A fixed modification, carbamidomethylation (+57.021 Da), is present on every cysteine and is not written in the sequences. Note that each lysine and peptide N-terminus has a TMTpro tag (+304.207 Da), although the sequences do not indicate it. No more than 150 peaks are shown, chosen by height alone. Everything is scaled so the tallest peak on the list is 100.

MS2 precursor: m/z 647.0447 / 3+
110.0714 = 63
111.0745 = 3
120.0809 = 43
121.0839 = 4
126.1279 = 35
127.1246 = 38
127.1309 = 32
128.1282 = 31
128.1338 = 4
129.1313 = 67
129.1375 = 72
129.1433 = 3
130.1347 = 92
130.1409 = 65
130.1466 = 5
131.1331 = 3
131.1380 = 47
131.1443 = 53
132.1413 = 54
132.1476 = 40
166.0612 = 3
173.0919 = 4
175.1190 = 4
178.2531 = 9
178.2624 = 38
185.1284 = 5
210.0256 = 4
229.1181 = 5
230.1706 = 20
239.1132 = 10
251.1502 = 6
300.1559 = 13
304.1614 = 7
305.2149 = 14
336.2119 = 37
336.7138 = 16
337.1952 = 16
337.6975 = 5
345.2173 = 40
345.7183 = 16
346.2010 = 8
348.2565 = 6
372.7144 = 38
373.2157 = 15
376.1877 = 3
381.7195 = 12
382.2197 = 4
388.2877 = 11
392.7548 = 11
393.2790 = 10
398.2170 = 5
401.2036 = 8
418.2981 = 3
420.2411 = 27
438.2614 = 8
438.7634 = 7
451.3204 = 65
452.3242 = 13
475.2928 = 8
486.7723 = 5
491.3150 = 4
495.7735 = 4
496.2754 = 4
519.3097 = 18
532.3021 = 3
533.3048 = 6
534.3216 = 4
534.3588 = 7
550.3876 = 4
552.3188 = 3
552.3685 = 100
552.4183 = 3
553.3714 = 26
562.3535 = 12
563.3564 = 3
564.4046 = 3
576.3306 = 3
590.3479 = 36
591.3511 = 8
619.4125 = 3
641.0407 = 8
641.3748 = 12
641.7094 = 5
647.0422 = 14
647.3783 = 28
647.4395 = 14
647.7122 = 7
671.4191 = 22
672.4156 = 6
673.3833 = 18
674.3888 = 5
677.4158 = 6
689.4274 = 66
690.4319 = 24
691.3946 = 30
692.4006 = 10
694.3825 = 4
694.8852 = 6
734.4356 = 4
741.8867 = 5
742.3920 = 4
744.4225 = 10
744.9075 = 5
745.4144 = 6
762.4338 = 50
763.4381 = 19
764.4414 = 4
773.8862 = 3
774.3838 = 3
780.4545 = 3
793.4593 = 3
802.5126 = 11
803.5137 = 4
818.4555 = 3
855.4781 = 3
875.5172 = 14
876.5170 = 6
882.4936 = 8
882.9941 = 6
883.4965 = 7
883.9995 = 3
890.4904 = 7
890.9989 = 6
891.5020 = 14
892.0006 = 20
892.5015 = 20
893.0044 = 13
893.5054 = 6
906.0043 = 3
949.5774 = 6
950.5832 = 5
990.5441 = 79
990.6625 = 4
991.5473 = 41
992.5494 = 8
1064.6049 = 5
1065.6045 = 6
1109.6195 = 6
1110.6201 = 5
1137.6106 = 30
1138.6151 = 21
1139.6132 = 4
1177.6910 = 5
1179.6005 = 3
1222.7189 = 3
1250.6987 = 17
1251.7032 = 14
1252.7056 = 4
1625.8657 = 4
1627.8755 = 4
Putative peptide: DVATALDFLHTK (99%)
Modifications: only the fixed ones
Molecular formula: C76[13C]14H145N17[15N]4O25
Calculated monoisotopic mass: 1938.1072 Da
Bonds covered: 11 of 11
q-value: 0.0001
From protein: MAP kinase-interacting serine/threonine-protein kinase 1 (Mknk1, O08605)
Precursor neutral mass: 1938.112 Da
Stretches of unproven order: none
Peak labels: immonium H at 110.0714; immonium H isotope at 111.0745; immonium F at 120.0809; immonium F isotope at 121.0839; reporter ion at 126.1279; reporter ion at 127.1246; reporter ion at 127.1309; reporter ion at 128.1282; reporter ion at 128.1338; reporter ion at 129.1313; reporter ion at 129.1375; reporter ion at 129.1433; reporter ion at 130.1347; reporter ion at 130.1409; reporter ion at 130.1466; reporter ion at 131.1331; reporter ion at 131.1380; reporter ion at 131.1443; reporter ion at 132.1413; reporter ion at 132.1476; internal AT at 173.0919; internal AL at 185.1284; internal LD at 229.1181; internal HT at 239.1132; internal LH at 251.1502; internal ALD at 300.1559; intact tag at 305.2149; y3-H2O²⁺ at 336.2119; y3-H2O²⁺ isotope at 336.7138; y3²⁺ at 345.2173; y3²⁺ isotope at 345.7183; internal LDF at 376.1877; y4-H2O²⁺ at 392.7548; internal FLH at 398.2170; internal TALD at 401.2036; b1 at 420.2411; y1 at 451.3204; y1 isotope at 452.3242; y5²⁺ at 475.2928; a2 at 491.3150; b2 at 519.3097; y2-H2O at 534.3588; y2 at 552.3685; y2 isotope at 553.3714; a3 at 562.3535; a3 isotope at 563.3564; b3 at 590.3479; b3 isotope at 591.3511; p-H2O³⁺ at 641.0407; p-NH3³⁺ at 641.3748; p-NH3³⁺ isotope at 641.7094; p³⁺ at 647.0422; p³⁺ isotope at 647.3783; p³⁺ 2nd isotope at 647.7122; y3-H2O at 671.4191; b4-H2O at 673.3833; b4-H2O isotope at 674.3888; y3 at 689.4274; y3 isotope at 690.4319; b4 at 691.3946; b4 isotope at 692.4006; b10²⁺ at 694.3825; b10²⁺ isotope at 694.8852; a5 at 734.4356; b5-H2O at 744.4225; b11²⁺ at 744.9075; b11²⁺ isotope at 745.4144; b5 at 762.4338; b5 isotope at 763.4381; b5 2nd isotope at 764.4414; y4 at 802.5126; y4 isotope at 803.5137; b6 at 875.5172; b6 isotope at 876.5170; y5 at 949.5774; y5 isotope at 950.5832; b7 at 990.5441; b7 isotope at 991.5473; b7 2nd isotope at 992.5494; y6 at 1064.6049; y6 isotope at 1065.6045; a8 at 1109.6195; a8 isotope at 1110.6201; b8 at 1137.6106; b8 isotope at 1138.6151; b8 2nd isotope at 1139.6132; y7 at 1177.6910; b9 at 1250.6987; b9 isotope at 1251.7032; b9 2nd isotope at 1252.7056

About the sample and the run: The biological source of the sample is Mus musculus. Recorded for this sample: material: heart. Protein cleavage by trypsin. Spectra were acquired by HCD fragmentation; the instrument was Orbitrap Fusion Lumos.